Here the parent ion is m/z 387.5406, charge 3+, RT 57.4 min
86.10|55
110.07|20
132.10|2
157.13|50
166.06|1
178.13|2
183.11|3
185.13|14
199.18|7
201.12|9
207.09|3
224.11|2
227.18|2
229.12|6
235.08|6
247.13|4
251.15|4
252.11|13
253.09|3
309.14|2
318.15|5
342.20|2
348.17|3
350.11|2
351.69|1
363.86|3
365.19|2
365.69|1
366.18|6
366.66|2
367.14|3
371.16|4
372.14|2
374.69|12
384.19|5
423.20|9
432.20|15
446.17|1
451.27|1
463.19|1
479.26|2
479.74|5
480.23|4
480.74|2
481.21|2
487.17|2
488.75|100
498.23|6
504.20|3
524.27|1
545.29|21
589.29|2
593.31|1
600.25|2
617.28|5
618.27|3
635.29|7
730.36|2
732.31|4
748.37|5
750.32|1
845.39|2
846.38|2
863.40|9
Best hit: ALIDLHNHDL
Estimated probability: 0.99
Close rivals: none close
Mods: none
Calculated mass: 1159.5986 Da
Mass error: +1.2 ppm
Explained intensity: 87%
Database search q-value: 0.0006
Protein's organism: Homo sapiens
Observed mass: 1159.600 Da
Order not shown by the fragments: none
Peak annotations: imm(L/I) = 86.10; imm(H) = 110.07; y1 = 132.10; a2 = 157.13; b2 = 185.13; internal LI-28 = 199.18; internal HN-28 = 224.11; internal LI = 227.18; y2-18 = 229.12; y2 = 247.13; internal LH = 251.15; internal HN = 252.11; internal HD = 253.09; y5-18(2+) = 309.14; y5(2+) = 318.15; internal LID = 342.20; y9(3+) = 363.86; internal LHN = 365.19; y6-18(2+) = 365.69; y3-18 = 366.18; internal NHD = 367.14; y6(2+) = 374.69; y3 = 384.19; y7-18(2+) = 423.20; y7(2+) = 432.20; internal IDLH = 479.26; y8-18(2+) = 479.74; y4-17 = 481.21; y8(2+) = 488.75; y4 = 498.23; internal HNHD = 504.20; y9(2+) = 545.29; y5-18 = 617.28; y5-17 = 618.27; y5 = 635.29; y6-18 = 730.36; y6 = 748.37; y7-18 = 845.39; y7-17 = 846.38; y7 = 863.40

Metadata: Organism of origin: Homo sapiens. Sample details: run type: fraction series; strain: SK-N-MC expressing HLA-A*02:01; material: cells; health: Ewing sarcoma; treatment: interferon gamma; dose: 100 IU/mL; time: 24 h; extract: HLA class I peptides (bb7.2 immunoprecipitation); fraction: 1. Digestion enzyme: none used. Tandem mass spectra were obtained on Orbitrap Fusion by means of HCD fragmentation.